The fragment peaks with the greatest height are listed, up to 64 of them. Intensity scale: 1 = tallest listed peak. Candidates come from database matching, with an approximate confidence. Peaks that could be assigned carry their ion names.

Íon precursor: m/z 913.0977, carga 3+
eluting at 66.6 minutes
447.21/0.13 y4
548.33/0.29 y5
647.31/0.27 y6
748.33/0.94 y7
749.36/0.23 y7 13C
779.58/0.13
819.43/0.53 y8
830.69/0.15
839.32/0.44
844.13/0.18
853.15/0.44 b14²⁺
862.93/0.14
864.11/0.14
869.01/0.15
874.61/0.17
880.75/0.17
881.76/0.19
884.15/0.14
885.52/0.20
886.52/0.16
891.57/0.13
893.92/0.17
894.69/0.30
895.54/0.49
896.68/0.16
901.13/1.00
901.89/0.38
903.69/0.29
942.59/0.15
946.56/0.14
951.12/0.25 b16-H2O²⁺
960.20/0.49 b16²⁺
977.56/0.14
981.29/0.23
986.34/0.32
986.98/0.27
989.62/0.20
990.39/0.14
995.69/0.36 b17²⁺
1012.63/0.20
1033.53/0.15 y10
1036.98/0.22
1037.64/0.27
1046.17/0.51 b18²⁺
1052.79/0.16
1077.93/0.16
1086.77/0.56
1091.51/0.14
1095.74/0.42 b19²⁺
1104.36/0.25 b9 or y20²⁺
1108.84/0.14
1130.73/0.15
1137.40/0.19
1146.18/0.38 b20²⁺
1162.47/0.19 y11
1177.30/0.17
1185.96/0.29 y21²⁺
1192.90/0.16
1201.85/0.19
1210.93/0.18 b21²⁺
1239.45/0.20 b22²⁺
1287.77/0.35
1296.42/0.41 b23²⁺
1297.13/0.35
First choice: GFYYDLDDDIKTEELTATVTEGNK
Match probability: 99%
Calculated monoisotopic mass: 2736.2654 Da; Share of listed intensity explained: 40%; Bond coverage: 11 of 23; Precursor neutral mass: 2736.271 Da; Cleavage: one end was not made by the enzyme

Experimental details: Peptides were produced with trypsin as the protease. Acquired on LTQ Orbitrap Velos with CID. The fragment scans are low resolution (about ±0.5 m/z).